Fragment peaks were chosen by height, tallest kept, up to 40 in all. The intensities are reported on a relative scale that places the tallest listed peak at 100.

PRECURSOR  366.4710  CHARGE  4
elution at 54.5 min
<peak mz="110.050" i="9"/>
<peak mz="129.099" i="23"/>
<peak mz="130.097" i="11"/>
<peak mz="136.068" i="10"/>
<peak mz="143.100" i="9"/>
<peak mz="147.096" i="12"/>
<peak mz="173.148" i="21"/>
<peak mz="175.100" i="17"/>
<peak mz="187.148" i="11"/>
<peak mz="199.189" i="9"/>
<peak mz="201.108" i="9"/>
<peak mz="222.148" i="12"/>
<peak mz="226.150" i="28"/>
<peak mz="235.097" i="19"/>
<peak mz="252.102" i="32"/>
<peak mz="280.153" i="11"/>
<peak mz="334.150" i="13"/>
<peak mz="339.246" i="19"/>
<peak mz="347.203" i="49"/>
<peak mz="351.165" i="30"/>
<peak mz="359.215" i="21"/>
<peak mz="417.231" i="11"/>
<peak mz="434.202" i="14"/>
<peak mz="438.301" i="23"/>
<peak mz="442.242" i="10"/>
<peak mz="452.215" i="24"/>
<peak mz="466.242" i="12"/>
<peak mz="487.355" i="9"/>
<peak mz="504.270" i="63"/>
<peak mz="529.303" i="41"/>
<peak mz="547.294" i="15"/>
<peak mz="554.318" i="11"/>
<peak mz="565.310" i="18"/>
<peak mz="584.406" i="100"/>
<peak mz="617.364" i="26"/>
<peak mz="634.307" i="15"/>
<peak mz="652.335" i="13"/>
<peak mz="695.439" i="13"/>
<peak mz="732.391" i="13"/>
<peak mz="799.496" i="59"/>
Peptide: VNHVTLSQPKIVK
Confidence in the match: 90%
Formula: C66H115N19O18; Calculated mass: 1461.8667 Da; Precursor error: -8.1 ppm; Share of listed intensity explained: 22%; Backbone bonds with an ion: 3 of 12; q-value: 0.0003; Source protein: Beta-2-microglobulin (B2M, P61769); Protein's organism: Homo sapiens; Neutral mass: 1461.855 Da; Order not fixed by the main ion series: V1-L6, S7-Q8, K10-K13
Peaks accounted for:
584.41: y5
799.50: y7
334.15: b3-NH3
695.44: y6-NH3
487.36: y4

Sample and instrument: Biological source: Homo sapiens. Sample details: material: skin tissue, formalin-fixed paraffin-embedded, laser-capture microdissected; clinical group: cutaneous squamous cell carcinoma tumor. Peptides were produced with trypsin as the protease. Analysis was carried out on LTQ Orbitrap.